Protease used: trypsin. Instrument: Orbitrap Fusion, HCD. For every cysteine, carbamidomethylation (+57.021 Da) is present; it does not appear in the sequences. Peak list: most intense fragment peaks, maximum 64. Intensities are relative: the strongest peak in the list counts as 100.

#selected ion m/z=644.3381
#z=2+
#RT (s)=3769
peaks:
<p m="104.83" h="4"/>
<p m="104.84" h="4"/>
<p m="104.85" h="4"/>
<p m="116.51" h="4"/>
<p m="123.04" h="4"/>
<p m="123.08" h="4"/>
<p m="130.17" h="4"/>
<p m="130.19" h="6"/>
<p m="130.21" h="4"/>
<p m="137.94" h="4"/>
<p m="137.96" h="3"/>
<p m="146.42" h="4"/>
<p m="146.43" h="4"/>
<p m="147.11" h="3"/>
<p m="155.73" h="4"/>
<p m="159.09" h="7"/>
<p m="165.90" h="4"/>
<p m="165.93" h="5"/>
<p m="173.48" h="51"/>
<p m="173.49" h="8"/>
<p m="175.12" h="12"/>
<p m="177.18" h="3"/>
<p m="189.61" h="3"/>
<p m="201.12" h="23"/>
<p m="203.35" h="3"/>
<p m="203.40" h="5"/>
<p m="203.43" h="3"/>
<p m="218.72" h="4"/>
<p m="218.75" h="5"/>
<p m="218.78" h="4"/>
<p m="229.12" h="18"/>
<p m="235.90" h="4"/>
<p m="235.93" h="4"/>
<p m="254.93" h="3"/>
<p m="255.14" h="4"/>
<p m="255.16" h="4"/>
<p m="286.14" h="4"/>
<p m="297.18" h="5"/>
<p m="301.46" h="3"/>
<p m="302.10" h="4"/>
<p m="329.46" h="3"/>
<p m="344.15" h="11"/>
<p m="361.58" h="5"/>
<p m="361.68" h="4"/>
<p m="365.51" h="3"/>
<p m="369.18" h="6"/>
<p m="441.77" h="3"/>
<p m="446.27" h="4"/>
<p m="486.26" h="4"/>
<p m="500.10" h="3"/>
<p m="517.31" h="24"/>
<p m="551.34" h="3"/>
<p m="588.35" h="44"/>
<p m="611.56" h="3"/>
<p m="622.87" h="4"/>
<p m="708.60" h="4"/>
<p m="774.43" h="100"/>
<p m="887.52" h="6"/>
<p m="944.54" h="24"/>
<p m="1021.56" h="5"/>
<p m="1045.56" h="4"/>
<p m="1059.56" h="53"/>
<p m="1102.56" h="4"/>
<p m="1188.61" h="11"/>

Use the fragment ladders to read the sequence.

Charge 2+ and m/z 644.3381 put the neutral mass of the precursor at 1286.662 Da.

The y series is read from the C-terminus and starts from water plus a proton (19.018):
y1 175.12: +156.10 = R
y(n) 446.27: +271.15 = an open gap
y(n) 517.31: +71.04 = A
y(n) 588.35: +71.04 = A
y(n) 774.43: +186.08 = W
y(n) 887.52: +113.09 = L/I
y(n) 944.54: +57.02 = G
y(n) 1059.56: +115.02 = D
y(n) 1188.61: +129.05 = E
Intact peptide (MH+) less the final y ion: 99.06 = V

For the b series, read from the N-terminus and start from a proton (1.007):
b2 229.12: +228.11 = a gap that fits D + L/I, or E + V, or M + P (order open)
b3 344.15: +115.03 = D

Sequence with mass gaps: VEDGLWAA<271.15>R. L stands for leucine or isoleucine, which have the same mass.

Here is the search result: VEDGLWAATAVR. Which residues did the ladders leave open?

TAV accounts for the 271.15 gap (calc. 271.153).
Peptide mass: 1286.662 Da (calculated).

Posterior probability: 0.99
Peak annotations: 175.12 [y1], 446.27 [y4], 517.31 [y5], 588.35 [y6], 774.43 [y7], 887.52 [y8], 944.54 [y9], 1059.56 [y10], 1188.61 [y11], 229.12 [b2], 344.15 [b3], 201.12 [a2], 286.14 [DGL internal], 302.10 [EDG internal], 159.09 [Imm-W]